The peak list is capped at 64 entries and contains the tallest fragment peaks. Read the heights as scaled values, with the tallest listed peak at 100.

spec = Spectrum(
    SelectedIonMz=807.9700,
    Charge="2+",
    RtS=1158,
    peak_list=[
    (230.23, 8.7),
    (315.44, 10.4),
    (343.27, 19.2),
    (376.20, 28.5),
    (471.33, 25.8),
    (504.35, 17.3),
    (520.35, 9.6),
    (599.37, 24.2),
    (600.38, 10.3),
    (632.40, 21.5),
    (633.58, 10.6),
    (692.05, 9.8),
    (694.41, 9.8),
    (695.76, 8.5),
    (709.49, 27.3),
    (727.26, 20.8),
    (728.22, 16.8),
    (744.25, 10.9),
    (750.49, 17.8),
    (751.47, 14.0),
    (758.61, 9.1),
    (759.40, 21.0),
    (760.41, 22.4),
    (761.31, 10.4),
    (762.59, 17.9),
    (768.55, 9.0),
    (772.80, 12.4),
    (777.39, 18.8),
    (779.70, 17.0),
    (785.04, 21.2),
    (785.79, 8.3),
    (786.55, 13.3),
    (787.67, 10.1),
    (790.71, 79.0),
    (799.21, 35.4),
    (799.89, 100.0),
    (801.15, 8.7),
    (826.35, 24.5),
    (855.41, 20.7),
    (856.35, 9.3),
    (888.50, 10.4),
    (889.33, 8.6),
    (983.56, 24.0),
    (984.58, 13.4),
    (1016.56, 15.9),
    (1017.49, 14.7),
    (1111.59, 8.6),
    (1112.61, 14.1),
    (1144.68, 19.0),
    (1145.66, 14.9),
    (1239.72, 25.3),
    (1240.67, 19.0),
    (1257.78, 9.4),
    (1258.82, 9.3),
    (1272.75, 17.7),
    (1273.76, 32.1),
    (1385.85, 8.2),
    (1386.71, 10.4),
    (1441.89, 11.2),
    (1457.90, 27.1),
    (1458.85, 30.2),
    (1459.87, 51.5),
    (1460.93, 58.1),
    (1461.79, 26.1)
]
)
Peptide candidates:
  (+229.16)-LQQQQQQQK(+229.16) | 0.99
Modified residues: a TMT 6/10/11-plex tag on the N-terminus and a TMT 6/10/11-plex tag on K9; Formula: C63[13C]8H121N19[15N]2O21; Precursor mass error: -0.0 ppm; Explained intensity: 43%; Bond coverage: 8 of 8
Peak assignments: 343.27 [b1]; 376.20 [y1]; 471.33 [b2]; 504.35 [y2]; 599.37 [b3]; 600.38 [b3 isotope]; 632.40 [y3]; 633.58 [y3 isotope]; 709.49 [b4-H2O]; 760.41 [y4]; 761.31 [y4 isotope]; 799.21 [parent-H2O^2]; 799.89 [parent-NH3^2]; 855.41 [b5]; 856.35 [b5 isotope]; 888.50 [y5]; 983.56 [b6]; 984.58 [b6 isotope]; 1016.56 [y6]; 1111.59 [b7]; 1144.68 [y7]; 1145.66 [y7 isotope]; 1239.72 [b8]; 1240.67 [b8 isotope]; 1272.75 [y8]

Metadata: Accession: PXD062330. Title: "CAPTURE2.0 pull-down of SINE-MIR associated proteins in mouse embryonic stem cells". Sample organism: Mus musculus. Sample conditions: strain: embryonic stem cells; material: cells; extract: CAPTURE2.0 biotin pull-down (biotinylated dCas9 with MIR-targeting sgRNAs). Proteins were digested with trypsin. MS/MS on Orbitrap Eclipse, fragmentation by CID. Fragment tolerance: 0.5 m/z.